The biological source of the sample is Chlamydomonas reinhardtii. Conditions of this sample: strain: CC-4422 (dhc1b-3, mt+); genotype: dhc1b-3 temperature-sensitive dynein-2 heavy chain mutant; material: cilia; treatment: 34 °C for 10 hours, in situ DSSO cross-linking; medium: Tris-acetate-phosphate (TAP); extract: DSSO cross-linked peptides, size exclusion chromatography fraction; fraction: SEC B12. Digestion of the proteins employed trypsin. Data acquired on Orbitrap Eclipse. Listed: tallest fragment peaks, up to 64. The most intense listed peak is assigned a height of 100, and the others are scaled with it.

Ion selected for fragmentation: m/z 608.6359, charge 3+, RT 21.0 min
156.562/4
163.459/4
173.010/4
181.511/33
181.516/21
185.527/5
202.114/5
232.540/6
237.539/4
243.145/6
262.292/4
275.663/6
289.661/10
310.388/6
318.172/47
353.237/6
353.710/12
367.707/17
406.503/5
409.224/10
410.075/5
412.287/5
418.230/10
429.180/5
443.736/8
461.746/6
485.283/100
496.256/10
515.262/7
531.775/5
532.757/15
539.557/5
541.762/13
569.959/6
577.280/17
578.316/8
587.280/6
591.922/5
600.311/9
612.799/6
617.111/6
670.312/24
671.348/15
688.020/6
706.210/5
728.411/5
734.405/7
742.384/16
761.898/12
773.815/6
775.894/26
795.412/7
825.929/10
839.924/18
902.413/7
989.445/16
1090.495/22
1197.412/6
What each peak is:
485.283  y5
243.145  y5^2
600.311  y6
671.348  y7
742.384  y8
902.413  y9
989.445  y10
1090.495  y11
578.316  b5
289.661  b5^2
318.172  b6^2
734.405  b7
367.707  b7^2
418.230  b8^2
461.746  b9^2
541.762  b10^2
577.280  b11^2
612.799  b12^2
670.312  b13^2
409.224  b8-H2O^2
532.757  b10-H2O^2
Possible sequences:
1) RLGNHGVTSC(+57.02)AADPGGVR, 99%
PTMs: carbamidomethylation on C10
Error: +0.1 ppm
Explained intensity: 56%
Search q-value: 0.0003
Protein's organism: Chlamydomonas reinhardtii
Neutral mass: 1822.886 Da
Order not fixed by the main ion series: R1-H5, P14-R18